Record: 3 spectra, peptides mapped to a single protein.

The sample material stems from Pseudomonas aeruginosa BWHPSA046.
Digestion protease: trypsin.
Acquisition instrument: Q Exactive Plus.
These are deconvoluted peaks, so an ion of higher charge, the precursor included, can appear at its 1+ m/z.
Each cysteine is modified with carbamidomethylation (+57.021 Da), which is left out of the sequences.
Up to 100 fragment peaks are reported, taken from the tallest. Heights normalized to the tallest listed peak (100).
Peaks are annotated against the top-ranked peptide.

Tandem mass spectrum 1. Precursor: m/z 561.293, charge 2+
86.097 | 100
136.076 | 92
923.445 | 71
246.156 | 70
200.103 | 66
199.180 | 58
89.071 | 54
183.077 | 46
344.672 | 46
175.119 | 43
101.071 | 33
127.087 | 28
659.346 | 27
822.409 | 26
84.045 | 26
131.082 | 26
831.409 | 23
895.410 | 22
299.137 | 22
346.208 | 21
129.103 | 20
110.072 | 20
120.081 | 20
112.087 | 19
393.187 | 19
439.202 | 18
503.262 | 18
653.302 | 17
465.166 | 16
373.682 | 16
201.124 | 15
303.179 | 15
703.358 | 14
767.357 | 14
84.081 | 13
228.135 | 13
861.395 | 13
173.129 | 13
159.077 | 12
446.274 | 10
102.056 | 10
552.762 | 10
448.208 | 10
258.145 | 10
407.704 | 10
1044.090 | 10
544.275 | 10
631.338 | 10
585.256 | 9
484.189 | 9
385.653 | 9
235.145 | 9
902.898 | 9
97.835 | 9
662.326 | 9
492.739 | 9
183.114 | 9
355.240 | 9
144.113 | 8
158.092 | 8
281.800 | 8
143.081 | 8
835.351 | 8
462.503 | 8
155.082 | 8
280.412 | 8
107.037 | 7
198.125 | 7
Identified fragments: 84.045 -> Q-NH3 immonium | 86.097 -> L/I immonium | 101.071 -> Q immonium | 112.087 -> R-NH3 immonium | 158.092 -> y1-NH3 | 175.119 -> y1 | 199.180 -> a2 | 246.156 -> y2 | 355.240 -> b3 | 393.187 -> y3 | 448.208 -> y7 2+ | 703.358 -> y6-CH4SO | 767.357 -> y6 | 831.409 -> y7-CH4SO | 895.410 -> y7
ID: LIQM[Oxidation]QVM[Oxidation]AR - 98%

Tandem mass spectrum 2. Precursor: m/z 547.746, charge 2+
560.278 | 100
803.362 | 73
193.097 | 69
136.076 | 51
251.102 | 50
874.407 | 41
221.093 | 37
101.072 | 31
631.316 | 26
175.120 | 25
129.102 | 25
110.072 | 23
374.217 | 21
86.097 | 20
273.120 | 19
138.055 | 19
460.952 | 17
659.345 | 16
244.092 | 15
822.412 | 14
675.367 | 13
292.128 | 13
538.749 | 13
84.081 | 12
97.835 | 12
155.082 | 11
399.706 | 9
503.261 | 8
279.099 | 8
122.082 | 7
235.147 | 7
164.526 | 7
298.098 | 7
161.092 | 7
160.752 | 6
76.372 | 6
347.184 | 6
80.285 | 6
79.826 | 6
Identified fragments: 136.076 -> Y immonium | 175.120 -> y1 | 193.097 -> a2 | 221.093 -> b2 | 244.092 -> AGD internal | 292.128 -> b3 | 374.217 -> y4 | 503.261 -> y5 | 538.749 -> precursor-H2O 2+ | 560.278 -> y6 | 631.316 -> y7 | 803.362 -> y9 | 874.407 -> y10
ID: GYAGDAGEAAGR - 99%

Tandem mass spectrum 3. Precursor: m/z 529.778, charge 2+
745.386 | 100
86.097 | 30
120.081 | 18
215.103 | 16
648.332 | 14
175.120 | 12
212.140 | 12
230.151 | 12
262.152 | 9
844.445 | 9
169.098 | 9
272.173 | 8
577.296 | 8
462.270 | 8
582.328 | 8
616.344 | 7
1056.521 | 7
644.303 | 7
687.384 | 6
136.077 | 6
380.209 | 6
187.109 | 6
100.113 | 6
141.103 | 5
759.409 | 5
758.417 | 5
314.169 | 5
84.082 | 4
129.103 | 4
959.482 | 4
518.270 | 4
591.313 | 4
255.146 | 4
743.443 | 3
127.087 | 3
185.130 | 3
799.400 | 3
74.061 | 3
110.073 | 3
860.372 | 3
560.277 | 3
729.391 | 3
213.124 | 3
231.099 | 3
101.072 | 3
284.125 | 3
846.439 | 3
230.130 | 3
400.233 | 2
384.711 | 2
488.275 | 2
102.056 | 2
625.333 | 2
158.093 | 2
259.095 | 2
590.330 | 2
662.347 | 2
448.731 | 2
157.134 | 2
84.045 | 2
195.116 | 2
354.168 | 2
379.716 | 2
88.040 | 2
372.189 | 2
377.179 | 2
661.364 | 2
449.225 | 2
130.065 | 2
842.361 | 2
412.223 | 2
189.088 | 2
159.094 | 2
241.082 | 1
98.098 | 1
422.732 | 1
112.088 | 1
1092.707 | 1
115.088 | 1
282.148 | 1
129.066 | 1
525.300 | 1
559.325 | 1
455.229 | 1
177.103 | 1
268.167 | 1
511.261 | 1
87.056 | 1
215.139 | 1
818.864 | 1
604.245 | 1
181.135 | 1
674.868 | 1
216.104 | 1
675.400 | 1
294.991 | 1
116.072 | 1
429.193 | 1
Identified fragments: 86.097 -> L/I immonium | 88.040 -> D immonium | 112.088 -> R-NH3 immonium | 141.103 -> PA-CO internal | 158.093 -> y1-NH3 | 169.098 -> PA internal | 175.120 -> y1 | 187.109 -> a2 | 215.103 -> b2 | 262.152 -> y2 | 268.167 -> VPA internal | 284.125 -> PAD internal | 314.169 -> b3 | 422.732 -> y8 2+ | 462.270 -> y4 | 577.296 -> y5 | 648.332 -> y6 | 745.386 -> y7 | 844.445 -> y8 | 959.482 -> y9
ID: VDVPADSLSR - 99%

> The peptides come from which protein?
AMB antimetabolite synthetase AmbE (ambE, Q9I1H3).